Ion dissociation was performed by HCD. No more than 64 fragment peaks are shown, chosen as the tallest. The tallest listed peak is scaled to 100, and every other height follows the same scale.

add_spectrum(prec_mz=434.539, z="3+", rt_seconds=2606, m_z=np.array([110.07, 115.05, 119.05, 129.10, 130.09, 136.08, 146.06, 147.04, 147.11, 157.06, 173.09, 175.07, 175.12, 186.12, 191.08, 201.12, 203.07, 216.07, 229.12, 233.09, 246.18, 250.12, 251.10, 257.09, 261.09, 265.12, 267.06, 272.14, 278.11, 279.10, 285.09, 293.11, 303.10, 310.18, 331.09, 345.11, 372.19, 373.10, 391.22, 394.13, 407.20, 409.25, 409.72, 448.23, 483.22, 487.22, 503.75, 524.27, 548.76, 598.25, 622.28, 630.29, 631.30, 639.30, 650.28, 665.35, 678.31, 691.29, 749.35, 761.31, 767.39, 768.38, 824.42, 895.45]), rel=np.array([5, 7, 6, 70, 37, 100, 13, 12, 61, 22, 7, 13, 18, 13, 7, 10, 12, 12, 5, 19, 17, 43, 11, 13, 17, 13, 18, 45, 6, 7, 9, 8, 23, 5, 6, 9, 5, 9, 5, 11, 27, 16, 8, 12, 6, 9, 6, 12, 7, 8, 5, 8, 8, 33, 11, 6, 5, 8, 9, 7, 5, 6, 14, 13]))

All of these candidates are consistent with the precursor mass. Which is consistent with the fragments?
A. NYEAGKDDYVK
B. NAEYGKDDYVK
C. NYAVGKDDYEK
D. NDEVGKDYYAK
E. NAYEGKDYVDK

(A)
In terms of matched b and y ions, the counts are 10 for A, 7 for B, 2 for C, 1 for D and 5 for E.

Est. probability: 99%
Annotation:
| m/z | ion |
|---|---|
| 129.10 | y1-H2O |
| 130.09 | y1-NH3 |
| 136.08 | Imm-Y |
| 147.11 | y1 |
| 186.12 | internal-GK |
| 246.18 | y2 |
| 250.12 | a2 |
| 251.10 | internal-DY-CO |
| 261.09 | b2-NH3 |
| 265.12 | internal-YE-CO |
| 278.11 | b2 |
| 279.10 | internal-DY |
| 293.11 | internal-YE |
| 372.19 | internal-AGKD |
| 394.13 | internal-DDY |
| 409.25 | y3 |
| 448.23 | y8 2+ |
| 503.75 | y9-H2O 2+ |
| 524.27 | y4 |
| 639.30 | y5 |
| 761.31 | b7-NH3 |
| 767.39 | y6 |
| 824.42 | y7 |
| 895.45 | y8 |